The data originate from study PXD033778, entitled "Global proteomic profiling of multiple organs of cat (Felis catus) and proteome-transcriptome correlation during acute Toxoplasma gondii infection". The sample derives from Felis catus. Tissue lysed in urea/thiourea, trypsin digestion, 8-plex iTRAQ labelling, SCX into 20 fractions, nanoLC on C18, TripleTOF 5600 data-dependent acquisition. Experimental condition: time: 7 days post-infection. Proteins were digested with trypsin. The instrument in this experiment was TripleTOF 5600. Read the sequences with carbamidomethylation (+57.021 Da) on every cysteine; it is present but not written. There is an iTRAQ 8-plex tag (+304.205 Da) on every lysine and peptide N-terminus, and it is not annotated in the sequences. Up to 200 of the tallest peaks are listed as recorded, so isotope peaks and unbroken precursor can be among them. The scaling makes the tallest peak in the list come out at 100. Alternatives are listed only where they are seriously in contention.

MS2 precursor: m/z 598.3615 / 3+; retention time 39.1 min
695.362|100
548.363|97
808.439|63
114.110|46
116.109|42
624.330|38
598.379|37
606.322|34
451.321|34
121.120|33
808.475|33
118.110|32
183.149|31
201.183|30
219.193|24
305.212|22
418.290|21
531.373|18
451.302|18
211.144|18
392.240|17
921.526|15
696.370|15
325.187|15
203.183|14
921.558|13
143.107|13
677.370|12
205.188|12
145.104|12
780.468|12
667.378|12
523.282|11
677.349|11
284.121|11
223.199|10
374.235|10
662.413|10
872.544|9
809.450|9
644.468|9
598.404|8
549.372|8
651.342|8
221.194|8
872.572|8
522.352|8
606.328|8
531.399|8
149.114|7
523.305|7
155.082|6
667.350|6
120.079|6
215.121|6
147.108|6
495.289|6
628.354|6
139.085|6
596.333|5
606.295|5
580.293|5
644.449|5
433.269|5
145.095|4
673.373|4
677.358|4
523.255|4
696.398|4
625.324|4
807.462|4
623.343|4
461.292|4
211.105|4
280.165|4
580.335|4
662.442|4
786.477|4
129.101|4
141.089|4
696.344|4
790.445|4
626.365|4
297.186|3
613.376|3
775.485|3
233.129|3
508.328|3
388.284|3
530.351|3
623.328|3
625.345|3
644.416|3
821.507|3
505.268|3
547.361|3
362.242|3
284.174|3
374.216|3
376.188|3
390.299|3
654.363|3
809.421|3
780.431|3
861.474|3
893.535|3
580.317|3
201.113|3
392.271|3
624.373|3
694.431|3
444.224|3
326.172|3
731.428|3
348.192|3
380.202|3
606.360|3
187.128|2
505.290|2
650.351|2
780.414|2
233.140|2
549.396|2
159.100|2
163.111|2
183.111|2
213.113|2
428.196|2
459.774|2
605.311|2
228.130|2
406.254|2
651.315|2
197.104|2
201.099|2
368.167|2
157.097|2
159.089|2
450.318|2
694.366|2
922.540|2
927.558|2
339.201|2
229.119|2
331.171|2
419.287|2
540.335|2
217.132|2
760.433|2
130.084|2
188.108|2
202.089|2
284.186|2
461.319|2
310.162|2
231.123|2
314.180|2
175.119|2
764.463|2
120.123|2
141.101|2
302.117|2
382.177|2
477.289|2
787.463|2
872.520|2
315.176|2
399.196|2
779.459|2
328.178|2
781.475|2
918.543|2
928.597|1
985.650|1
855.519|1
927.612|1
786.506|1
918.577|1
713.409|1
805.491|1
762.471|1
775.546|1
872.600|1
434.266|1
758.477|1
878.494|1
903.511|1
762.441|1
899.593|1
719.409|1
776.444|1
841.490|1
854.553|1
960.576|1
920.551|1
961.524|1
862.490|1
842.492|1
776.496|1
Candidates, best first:
* SMTALLPLNPK [99%]
PTMs: only the fixed ones; Monoisotopic mass: 1792.0742 Da; Cleavages seen: 10 of 10; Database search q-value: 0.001; From protein: Macrophage scavenger receptor 1 (MSR1, A0ABI7XRY7)
Peak annotations: [(114.110, "reporter ion"), (116.109, "reporter ion"), (118.110, "reporter ion"), (120.123, "reporter ion"), (121.120, "reporter ion"), (228.130, "internal-LN"), (305.212, "whole tag"), (392.240, "b1"), (451.321, "y1"), (495.289, "a2"), (505.268, "b2-H2O"), (523.282, "b2"), (530.351, "y2-H2O"), (548.363, "y2"), (549.372, "y2 13C"), (596.333, "a3"), (606.322, "b3-H2O"), (624.330, "b3"), (662.413, "y3"), (677.358, "b4-H2O"), (695.362, "b4"), (696.370, "b4 13C"), (758.477, "y4-NH3"), (775.485, "y4"), (790.445, "b5-H2O"), (808.439, "b5"), (855.519, "y5-NH3"), (872.544, "y5"), (893.535, "a6"), (903.511, "b6-H2O"), (921.526, "b6")]